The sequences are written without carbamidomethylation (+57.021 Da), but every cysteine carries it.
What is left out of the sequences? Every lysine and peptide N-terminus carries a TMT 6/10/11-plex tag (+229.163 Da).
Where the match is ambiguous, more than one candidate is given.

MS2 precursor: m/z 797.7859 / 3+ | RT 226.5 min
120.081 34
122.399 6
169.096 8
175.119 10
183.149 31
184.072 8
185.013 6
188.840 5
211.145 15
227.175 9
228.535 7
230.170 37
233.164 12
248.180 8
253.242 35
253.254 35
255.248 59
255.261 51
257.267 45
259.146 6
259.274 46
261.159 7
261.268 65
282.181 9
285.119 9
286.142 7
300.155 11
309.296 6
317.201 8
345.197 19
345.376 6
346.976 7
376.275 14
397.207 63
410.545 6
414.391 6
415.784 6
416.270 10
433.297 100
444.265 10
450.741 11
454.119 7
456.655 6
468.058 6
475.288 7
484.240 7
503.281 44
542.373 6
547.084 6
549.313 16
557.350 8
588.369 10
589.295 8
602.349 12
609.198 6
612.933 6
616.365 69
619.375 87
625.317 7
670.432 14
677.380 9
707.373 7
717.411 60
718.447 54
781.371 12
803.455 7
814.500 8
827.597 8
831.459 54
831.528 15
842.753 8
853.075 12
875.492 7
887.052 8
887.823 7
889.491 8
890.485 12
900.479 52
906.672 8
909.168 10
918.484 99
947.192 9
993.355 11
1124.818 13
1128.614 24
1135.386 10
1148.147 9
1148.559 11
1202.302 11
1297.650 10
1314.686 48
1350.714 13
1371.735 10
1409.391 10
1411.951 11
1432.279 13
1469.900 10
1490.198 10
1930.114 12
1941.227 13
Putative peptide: SWITNSPIADVFIVWGK
Confidence: 99%
Lower-ranked matches: -
Molecular formula: C109[13C]8H177N23[15N]2O28 | Calculated monoisotopic mass: 2390.3404 Da | Intensity explained: 53% | Cleavages seen: 13 of 16 | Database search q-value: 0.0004 | Organism: Mytilus galloprovincialis | Precursor neutral mass: 2390.336 Da
Marked peaks: 433.30 [y2], 918.48 [b6], 619.38 [y3], 616.37 [b3], 397.21 [int PIAD], 717.41 [b4], 718.45 [y4], 831.46 [b5], 900.48 [b6-18], 1314.69 [b10], 503.28 [b2], 230.17 [whole tag], 120.08 [Imm-F], 183.15 [int PI-28], 1128.61 [b8], 211.15 [int PI], 831.53 [y5], 376.28 [y1], 233.16 [int FI-28], 602.35 [y3-17], 300.16 [int IAD], 416.27 [y5^2], 1297.65 [b10-17], 588.37 [a3], 282.18 [int PIA], 814.50 [y5-17], 317.20 [b1], 475.29 [a2], 803.46 [a5], 261.16 [int FI], 286.14 [int ADV]

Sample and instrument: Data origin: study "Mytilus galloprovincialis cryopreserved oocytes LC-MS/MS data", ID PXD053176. This one is from Mytilus galloprovincialis. The sample: material: oocytes; multiplexed conditions: seawater control, DMSO 1.5 M, ethylene glycol 1.5 M, each cryoprotectant with flash freezing or monitored slow freezing; fraction: 8. The protein sample was treated with trypsin for digestion. Spectra were acquired on LTQ Orbitrap Elite.